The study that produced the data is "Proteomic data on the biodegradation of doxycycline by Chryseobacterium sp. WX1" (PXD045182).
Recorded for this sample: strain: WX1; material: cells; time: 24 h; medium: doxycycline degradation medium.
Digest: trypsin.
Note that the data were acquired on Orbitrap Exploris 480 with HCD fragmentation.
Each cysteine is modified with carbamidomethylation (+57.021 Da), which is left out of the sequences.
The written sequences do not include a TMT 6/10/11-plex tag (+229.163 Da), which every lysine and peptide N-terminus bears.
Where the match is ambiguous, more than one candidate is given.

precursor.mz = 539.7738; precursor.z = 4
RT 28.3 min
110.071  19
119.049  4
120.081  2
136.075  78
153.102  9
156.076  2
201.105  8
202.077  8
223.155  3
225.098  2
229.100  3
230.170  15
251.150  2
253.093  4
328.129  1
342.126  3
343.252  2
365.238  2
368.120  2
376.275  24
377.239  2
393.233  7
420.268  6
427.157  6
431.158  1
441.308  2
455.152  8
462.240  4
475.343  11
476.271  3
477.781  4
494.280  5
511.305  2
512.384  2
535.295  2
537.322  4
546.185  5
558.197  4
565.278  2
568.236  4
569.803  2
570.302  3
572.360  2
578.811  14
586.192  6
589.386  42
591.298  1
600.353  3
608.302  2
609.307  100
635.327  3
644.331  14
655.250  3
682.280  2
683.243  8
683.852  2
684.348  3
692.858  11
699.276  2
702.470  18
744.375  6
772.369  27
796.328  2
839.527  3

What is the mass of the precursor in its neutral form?
Mass (neutral) 2155.066 Da, computed as (m/z − 1.00728) × 4.

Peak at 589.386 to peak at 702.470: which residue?
Taking the difference yields 113.084, in agreement with leucine or isoleucine (L/I), residue mass 113.084.

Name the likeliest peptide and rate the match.
1. YTDYPMSDDHINVK | 0.99

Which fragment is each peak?
110.071 H immonium
136.075 Y immonium
201.105 int(PM-CO)
223.155 int(HI-CO)
225.098 int(DH-CO)
229.100 int(PM)
230.170 intact tag
251.150 int(HI)
253.093 int(DH)
365.238 a1
368.120 int(DDH)
376.275 y1
393.233 b1
420.268 y5++
431.158 int(PMSD)
455.152 int(SDDH)
462.240 y10+++
475.343 y2
476.271 b2-H2O
477.781 y6++
494.280 b2
535.295 y7++
546.185 int(PMSDD)
569.803 y8-H2O++
570.302 y8-NH3++
572.360 y3-NH3
578.811 y8++
589.386 y3
591.298 b3-H2O
609.307 b3
635.327 y9-H2O++
644.331 y9++
683.243 int(PMSDDH)
683.852 y10-H2O++
684.348 y10-NH3++
692.858 y10++
702.470 y4
744.375 a4
772.369 b4
839.527 y5

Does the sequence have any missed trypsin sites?
Missed sites: 0.

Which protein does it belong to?
Exonuclease domain-containing protein (EG352_19355, A0AAD0Z3X7, Chryseobacterium indologenes), residues 118 to 131 (shared; other genes: 1).

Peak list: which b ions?
b1, b2, b3 and b4.